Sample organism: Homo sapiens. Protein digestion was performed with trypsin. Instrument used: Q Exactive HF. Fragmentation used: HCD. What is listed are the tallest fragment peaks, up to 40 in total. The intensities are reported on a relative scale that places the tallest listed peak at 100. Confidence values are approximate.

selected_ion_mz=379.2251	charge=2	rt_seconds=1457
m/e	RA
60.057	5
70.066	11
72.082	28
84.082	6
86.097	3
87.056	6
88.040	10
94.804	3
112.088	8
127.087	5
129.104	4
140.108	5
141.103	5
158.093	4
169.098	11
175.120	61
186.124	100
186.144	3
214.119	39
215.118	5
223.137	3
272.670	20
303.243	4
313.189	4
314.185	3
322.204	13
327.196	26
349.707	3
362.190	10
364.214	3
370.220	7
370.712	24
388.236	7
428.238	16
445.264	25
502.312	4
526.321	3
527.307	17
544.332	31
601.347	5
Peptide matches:
- NVVGGRR (0.95)
Chemical formula: C30H56N14O9; Calculated mass: 756.4355 Da; Error: +0.2 ppm; Species: Homo sapiens; Order taken from the database: G4-R6
Peak identities: Imm-V (72.08), a1 (87.06), Imm-R-NH3 (112.09), y1-NH3 (158.09), y1 (175.12), a2 (186.12), b2 (214.12), y4^2 (223.14), y5^2 (272.67), b3 (313.19), y6^2 (322.20), precursor-H2O^2 (370.22), precursor-NH3^2 (370.71), y4-NH3 (428.24), y4 (445.26), y5-NH3 (527.31), y5 (544.33)